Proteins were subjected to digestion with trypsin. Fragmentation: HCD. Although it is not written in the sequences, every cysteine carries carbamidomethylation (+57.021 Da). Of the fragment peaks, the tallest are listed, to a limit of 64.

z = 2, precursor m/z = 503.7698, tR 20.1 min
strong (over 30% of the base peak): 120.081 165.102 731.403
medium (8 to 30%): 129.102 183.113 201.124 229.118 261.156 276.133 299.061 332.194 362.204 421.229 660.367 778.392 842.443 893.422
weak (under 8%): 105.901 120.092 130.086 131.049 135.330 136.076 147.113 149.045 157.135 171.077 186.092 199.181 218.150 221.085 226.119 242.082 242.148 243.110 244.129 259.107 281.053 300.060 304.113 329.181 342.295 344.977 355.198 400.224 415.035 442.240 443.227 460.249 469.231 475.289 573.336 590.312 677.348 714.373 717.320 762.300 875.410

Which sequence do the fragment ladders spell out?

The 2+ precursor ion, m/z 503.7698, has neutral mass 1005.525 Da.

The y series goes from the C-terminus, and its starting value is water plus a proton (19.018):
y1 147.113: +128.095 = K
y2 218.150: +71.037 = A
y3 332.194: +114.044 = N
y4 460.249: +128.055 = Q
y5 573.336: +113.087 = L/I
y6 660.367: +87.031 = S
y7 731.403: +71.036 = A
MH+ exceeds the last y ion by 275.13, corresponding to a gap that could be F + Q, or K + M(+15.99)

The steps fix {275.13}ASLQNAK, where a mass stands for residues that they leave open. Read L as L or I.

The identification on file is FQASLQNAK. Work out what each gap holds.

275.13: FQ, 275.127 by calculation
The whole peptide comes to 1005.524 Da, against 1005.525 measured.

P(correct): 99%
Fragment matches:
- y1, 147.113
- y2, 218.150
- y3, 332.194
- y4, 460.249
- y5, 573.336
- y6, 660.367
- y7, 731.403
- b2, 276.133
- y1-H2O, 129.102
- y1-NH3, 130.086
- y2-NH3, 201.124
- y4-H2O, 442.240
- y4-NH3, 443.227
- y7-NH3, 714.373
- y8-NH3, 842.443
- y8-H2O 2+, 421.229
- b2-NH3, 259.107
- internal-LQ, 242.148
- internal-QN, 243.110
- internal-SLQ, 329.181
- immonium F, 120.081